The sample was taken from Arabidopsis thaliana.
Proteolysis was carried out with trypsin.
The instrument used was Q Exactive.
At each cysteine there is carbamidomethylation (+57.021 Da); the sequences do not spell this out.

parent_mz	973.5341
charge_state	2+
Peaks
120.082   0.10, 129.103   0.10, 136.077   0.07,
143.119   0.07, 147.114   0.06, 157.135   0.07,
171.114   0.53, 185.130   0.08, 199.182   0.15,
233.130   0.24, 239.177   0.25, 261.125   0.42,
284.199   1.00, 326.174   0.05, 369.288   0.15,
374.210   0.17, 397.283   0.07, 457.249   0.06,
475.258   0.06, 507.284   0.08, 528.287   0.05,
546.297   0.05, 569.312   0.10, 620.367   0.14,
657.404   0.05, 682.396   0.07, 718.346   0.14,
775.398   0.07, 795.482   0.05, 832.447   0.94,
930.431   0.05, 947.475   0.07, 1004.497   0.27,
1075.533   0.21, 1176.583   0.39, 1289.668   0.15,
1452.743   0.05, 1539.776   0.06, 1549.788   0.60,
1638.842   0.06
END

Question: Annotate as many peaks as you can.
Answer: y1 147.114 | y5 507.284 | y6 620.367 | y8 832.447 | y9 947.475 | y10 1004.497 | y11 1075.533 | y12 1176.583 | y13 1289.668 | y14 1452.743 | y15 1549.788 | y15 2+ 775.398 | b2 171.114 | b3 284.199 | b4 397.283 | b6 657.404 | y1-H2O 129.103 | a2 143.119 | a4 369.288 | int AL-CO 157.135 | int AL 185.130 | int PY-CO 233.130 | int PY 261.125 | int PDL 326.174 | int IPY 374.210 | int PYIT 475.258 | int PYITA 546.297 | Y immonium 136.077

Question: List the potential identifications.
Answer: VALIPYITAGDPDLSTTAK
Est. probability: 0.99

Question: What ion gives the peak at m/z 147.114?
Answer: The signal at m/z 147.114 is annotated y1: the last residue (K), charge 1+.

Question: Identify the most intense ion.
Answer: Identity of m/z 284.199: b3 - the first 3 residues (VAL), charge 1+.

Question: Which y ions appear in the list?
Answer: y1, y5, y6, y8, y9, y10, y11, y12, y13, y14 and y15.